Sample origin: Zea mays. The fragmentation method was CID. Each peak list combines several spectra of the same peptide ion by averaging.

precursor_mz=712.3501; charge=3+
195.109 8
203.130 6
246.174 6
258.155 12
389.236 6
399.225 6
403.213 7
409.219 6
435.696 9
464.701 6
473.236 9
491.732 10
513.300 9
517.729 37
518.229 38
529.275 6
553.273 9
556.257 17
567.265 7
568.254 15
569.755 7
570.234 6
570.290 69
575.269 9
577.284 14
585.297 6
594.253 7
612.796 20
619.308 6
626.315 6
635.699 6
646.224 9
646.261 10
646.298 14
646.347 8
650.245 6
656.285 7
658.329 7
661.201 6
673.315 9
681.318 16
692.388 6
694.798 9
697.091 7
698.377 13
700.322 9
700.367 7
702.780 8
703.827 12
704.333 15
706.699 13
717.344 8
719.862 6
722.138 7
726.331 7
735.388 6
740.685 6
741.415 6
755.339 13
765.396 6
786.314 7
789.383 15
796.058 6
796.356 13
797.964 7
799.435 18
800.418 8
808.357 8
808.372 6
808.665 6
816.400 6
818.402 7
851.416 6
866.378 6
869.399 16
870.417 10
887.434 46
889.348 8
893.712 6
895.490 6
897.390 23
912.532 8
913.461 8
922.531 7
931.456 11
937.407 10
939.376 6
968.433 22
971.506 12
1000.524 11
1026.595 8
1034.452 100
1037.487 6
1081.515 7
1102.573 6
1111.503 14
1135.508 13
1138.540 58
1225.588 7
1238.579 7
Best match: AVAAGTTTVDITPEC[Carbamidomethyl]AGMLEK
Confidence in the match: 0.90
Modifications: carbamidomethylation on C15 | Monoisotopic mass: 2134.0286 Da
Matched peaks: 389.236 -> y3, 403.213 -> int TTTV, 517.729 -> y9^2+, 518.229 -> y9^2+ isotope, 568.254 -> y10^2+, 577.284 -> y5, 646.224 -> int PEC[Carbamidomethyl]AGM, 673.315 -> y12-H2O^2+, 808.372 -> y7, 887.434 -> b10, 937.407 -> y8, 1000.524 -> b11, 1034.452 -> y9, 1135.508 -> y10